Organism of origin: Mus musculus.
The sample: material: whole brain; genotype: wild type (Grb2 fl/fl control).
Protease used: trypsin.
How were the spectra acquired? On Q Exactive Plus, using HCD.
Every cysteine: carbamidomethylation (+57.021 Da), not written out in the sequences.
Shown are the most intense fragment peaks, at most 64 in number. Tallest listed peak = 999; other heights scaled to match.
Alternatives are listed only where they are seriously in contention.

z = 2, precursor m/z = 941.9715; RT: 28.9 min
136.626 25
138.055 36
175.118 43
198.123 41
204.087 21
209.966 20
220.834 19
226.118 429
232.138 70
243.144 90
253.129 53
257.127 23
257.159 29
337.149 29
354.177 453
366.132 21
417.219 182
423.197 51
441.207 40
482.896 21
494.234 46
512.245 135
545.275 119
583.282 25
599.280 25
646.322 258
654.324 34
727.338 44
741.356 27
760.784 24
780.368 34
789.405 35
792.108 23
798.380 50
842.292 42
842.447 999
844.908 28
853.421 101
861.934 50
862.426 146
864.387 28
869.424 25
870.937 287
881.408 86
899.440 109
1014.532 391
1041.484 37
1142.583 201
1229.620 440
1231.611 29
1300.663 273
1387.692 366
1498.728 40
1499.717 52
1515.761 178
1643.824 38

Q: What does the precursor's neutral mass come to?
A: Multiplying (m/z − 1.00728) by 2 gives a neutral mass of 1881.928 Da.

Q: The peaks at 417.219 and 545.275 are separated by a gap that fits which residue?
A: Measured gap 128.056 versus residue mass 128.059: a match to glutamine (Q).

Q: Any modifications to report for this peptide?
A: No, none to report.

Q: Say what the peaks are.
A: 175.118 y(1)+ +R; 232.138 y(2)+ +G; 417.219 y(4)+ +GQ; 545.275 y(5)+ +Q; 646.322 y(6)+ +T; 842.447 y(8)+ +PV; 1014.532 y(10)+ +AT; 1142.583 y(11)+ +Q; 1229.620 y(12)+ +S; 1300.663 y(13)+ +A; 1387.692 y(14)+ +S; 1515.761 y(15)+ +Q; 1643.824 y(16)+ +Q; 870.937 y(17)++ +P; 583.282 b(6)+; 654.324 b(7)+ +A; 741.356 b(8)+ +S; 869.424 b(9)+ +Q; 1041.484 b(11)+ +AT; 1498.728 y(15)-NH3+; 861.934 y(17)-H2O++; 862.426 y(17)-NH3++; 198.123 int. PQ-CO; 226.118 int. PQ; 354.177 int. PQQ; 441.207 int. PQQS; 512.245 int. PQQSA; 599.280 int. PQQSAS

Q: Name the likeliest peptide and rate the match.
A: AAPQQSASQATPVTQGQGR [99%]

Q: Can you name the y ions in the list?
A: y1, y2, y4, y5, y6, y8, y10, y11, y12, y13, y14, y15, y16 and y17.

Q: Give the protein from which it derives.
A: Synapsin-1 (Syn1, O88935), residues 513 to 531.

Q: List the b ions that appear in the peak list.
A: b6, b7, b8, b9 and b11.